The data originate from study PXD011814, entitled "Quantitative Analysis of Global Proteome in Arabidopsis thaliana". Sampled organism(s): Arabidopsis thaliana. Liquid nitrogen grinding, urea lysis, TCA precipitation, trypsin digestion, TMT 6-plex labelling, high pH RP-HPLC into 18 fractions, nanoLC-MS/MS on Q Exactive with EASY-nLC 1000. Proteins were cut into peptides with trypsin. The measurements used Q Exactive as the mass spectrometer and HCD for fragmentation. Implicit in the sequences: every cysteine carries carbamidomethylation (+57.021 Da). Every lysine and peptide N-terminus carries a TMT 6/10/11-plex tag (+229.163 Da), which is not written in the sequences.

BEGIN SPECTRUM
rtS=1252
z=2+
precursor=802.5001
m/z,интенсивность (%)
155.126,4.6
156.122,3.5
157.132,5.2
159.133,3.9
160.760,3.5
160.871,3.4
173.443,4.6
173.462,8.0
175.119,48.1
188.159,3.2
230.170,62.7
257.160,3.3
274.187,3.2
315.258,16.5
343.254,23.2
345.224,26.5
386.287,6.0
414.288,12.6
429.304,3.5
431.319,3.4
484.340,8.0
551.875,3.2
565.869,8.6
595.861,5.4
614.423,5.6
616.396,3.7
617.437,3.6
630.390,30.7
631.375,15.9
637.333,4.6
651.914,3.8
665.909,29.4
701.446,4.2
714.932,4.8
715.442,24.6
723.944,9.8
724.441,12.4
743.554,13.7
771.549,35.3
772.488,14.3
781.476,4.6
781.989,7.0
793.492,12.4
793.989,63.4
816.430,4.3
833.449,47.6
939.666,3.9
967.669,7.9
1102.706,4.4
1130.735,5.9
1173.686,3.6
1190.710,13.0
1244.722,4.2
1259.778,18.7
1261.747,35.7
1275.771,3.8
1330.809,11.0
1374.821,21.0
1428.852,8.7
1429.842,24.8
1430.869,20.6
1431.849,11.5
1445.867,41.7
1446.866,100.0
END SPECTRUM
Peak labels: {"793.99": "precursor-NH3++", "230.17": "intact tag", "175.12": "y1", "833.45": "y7", "1261.75": "y9", "771.55": "b3", "630.39": "b7++", "665.91": "b8++", "345.22": "y3", "715.44": "b9++", "343.25": "b1", "1259.78": "b7", "315.26": "a1", "631.38": "y9++", "743.55": "a3", "1190.71": "y8", "414.29": "b2", "793.49": "precursor-H2O++", "1330.81": "b8", "565.87": "b6++", "484.34": "b5++", "967.67": "b5", "1130.74": "b6", "595.86": "y8++", "637.33": "y5", "816.43": "y7-NH3", "1244.72": "y9-NH3", "1173.69": "y8-NH3", "429.30": "int. AK", "257.16": "y2-NH3", "274.19": "y2"}
Leading candidate: LAKPVYEAVR
Chance of being right: 0.99
Modifications: only the fixed ones; Monoisotopic mass: 1602.9863 Da; Precursor error: -0.4 ppm; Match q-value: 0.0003; Order not fixed by the main ion series: P4-V5